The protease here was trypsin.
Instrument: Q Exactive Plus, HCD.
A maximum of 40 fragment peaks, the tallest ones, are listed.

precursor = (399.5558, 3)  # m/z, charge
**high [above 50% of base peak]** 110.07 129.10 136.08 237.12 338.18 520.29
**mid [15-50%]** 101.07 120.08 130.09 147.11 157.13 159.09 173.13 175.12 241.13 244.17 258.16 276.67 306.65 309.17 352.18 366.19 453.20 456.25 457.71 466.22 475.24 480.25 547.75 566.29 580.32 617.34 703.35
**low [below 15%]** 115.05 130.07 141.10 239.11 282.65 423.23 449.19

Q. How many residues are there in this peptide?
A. Residue count: 9.

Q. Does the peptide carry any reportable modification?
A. Yes: a diglycine remnant of ubiquitin on K2.

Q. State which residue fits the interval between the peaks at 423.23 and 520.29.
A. Measured gap 97.06 versus residue mass 97.05: a match to proline (P).

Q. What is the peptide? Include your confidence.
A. HK(+114.04)SLPPTFR
Estimated confidence: 95%
Alternative assignments: none in contention

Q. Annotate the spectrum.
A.
110.07,imm(H)
120.08,imm(F)
175.12,y1
309.17,y5(2+)
423.23,y3
520.29,y4
580.32,b4
617.34,y5

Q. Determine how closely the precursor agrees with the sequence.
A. The m/z should be 399.5560 in theory, so the error is -0.5 ppm.

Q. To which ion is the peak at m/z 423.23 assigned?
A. m/z 423.23 is due to y3, that is, the last 3 residues (TFR), charge 1+.

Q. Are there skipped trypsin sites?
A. No site was missed.